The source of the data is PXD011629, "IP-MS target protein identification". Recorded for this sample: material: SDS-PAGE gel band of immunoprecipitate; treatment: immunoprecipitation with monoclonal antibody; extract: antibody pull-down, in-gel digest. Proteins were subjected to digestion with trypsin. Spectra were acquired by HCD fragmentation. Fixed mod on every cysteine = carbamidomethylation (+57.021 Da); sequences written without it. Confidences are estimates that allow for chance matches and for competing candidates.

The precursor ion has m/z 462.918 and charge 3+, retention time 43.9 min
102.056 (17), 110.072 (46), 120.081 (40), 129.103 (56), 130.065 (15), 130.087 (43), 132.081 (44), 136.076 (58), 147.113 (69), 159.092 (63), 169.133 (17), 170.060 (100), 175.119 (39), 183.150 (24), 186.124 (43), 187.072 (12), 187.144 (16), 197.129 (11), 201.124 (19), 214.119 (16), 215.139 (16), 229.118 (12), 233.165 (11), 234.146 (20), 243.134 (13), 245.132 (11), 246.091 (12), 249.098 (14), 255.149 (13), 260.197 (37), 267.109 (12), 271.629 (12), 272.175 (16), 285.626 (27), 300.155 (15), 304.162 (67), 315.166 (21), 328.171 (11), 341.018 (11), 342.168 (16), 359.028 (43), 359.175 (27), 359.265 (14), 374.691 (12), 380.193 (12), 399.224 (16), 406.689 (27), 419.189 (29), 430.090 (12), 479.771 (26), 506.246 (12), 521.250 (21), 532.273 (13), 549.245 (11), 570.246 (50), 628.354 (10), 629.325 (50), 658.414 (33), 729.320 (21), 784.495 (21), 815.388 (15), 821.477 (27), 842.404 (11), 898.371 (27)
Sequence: WIEHYGEIVIK
How sure: high
Elemental formula: C67H99N15O17
Theoretical neutral mass: 1385.7343 Da
Explained intensity: 33%
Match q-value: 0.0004
From protein: Oxysterol-binding protein-related protein 3 (OSBPL3, Q9H4L5)
Species: Homo sapiens
Observed mass: 1385.732 Da
Peaks accounted for:
immonium E	102.056
immonium H	110.072
y1-H2O+	129.103
y1-NH3+	130.087
immonium Y	136.076
y1+	147.113
immonium W	159.092
y2+	260.197
a2+	272.175
int GEI	300.155
y3+	359.265
int IEH	380.193
int GEIV	399.224
y8++	479.771
y6+	658.414
y7+	821.477
Probable second peptide in the scan: IMNVIGEPIDER, charge 3, m/z 462.57; its peaks: y1+ 175.119, b2+ 245.132, y2+ 304.162, b3+ 359.175, y3+ 419.189, y4+ 532.273, y5+ 629.325, y7+ 815.388